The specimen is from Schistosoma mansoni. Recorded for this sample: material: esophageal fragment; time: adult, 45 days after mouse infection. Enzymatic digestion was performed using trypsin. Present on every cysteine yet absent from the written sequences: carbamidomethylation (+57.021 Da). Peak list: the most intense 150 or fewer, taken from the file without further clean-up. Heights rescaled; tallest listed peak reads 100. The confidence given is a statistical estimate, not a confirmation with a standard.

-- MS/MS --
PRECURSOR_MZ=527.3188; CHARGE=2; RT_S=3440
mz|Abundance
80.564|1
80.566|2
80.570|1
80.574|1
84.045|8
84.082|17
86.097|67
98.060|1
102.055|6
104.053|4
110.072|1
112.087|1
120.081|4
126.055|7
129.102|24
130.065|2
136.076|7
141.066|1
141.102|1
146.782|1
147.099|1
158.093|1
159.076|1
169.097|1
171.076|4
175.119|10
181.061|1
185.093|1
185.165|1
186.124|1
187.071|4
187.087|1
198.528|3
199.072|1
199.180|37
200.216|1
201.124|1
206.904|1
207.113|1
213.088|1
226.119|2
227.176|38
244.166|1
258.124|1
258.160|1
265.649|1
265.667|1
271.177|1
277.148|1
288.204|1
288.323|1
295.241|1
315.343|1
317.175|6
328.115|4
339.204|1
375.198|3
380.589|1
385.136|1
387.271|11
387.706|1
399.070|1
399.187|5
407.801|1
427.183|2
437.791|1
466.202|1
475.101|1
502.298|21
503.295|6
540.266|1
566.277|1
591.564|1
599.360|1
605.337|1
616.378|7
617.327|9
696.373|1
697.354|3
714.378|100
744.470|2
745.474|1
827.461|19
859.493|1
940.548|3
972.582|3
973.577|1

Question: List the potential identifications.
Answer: ILIPDDVLR [99%]

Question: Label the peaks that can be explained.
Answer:
- y6, 714.38
- L/I immonium, 86.10
- b2, 227.18
- a2, 199.18
- y4, 502.30
- y7, 827.46
- y3, 387.27
- y1, 175.12
- y5, 617.33
- int(PDD), 328.12
- y8, 940.55
- y6-NH3, 697.35
- int(PDDV), 427.18
- int(PDDVL), 540.27
- int(PD-CO), 185.09
- y1-NH3, 158.09
- y6-H2O, 696.37
- y2-NH3, 271.18
- y2, 288.20
- R-NH3 immonium, 112.09
- int(PD), 213.09

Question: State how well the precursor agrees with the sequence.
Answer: With a calculated m/z of 527.3188, the error comes to 0.0 ppm.

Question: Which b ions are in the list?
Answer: b2.

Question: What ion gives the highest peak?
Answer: The m/z 714.378 peak is y6, meaning the last 6 residues (PDDVLR), charge 1+.

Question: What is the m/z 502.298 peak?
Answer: The m/z 502.298 peak is y4, meaning the last 4 residues (DVLR), charge 1+.